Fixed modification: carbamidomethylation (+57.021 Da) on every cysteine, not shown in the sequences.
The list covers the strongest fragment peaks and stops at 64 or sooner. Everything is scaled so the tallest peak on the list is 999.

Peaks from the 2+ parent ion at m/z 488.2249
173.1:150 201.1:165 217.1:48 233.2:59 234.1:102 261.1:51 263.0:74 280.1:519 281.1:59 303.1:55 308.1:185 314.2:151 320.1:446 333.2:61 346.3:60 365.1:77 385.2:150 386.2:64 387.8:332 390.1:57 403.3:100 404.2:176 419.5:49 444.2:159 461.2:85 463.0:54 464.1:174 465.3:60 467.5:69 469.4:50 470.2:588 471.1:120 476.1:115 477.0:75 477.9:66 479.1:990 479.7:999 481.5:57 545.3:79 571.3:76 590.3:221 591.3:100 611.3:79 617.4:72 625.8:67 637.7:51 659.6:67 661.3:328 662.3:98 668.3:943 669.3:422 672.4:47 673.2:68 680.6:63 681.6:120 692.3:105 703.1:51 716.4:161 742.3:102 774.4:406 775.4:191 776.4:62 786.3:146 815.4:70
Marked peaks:
  217.1 y2-NH3
  234.1 y2
  280.1 a2
  308.1 b2
  333.2 y3
  365.1 b3
  464.1 y4
  465.3 y4 isotope
  479.1 parent-H2O(2+)
  611.3 y5
  668.3 y6
  669.3 y6 isotope
  742.3 b6
  815.4 y7
Match: CFGFMVSK (confidence 0.99)
Elemental formula: C44H66N10O11S2 | Calculated mass: 974.4354 Da | Mass error: -0.2 ppm | Bond coverage: 6 of 7 | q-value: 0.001 | Source protein: UDP-arabinopyranose mutase (EZY11, A2PZC2) | Protein positions: 82-89 | Precursor neutral mass: 974.435 Da | Residues whose order the peaks leave open: S7-K8

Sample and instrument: Sample source (organism): Chlamydomonas reinhardtii. Experimental condition: run type: fraction series; strain: UTEX 2337 (cell wall-less); material: whole cells; extract: nuclear extract (CelLytic PN kit); method: size exclusion fractionation (BioSep-SEC-s4000), Orbitrap Fusion; fraction: 14. Proteolysis was carried out with trypsin. Fragments were measured at unit resolution, so match them within 0.5 m/z.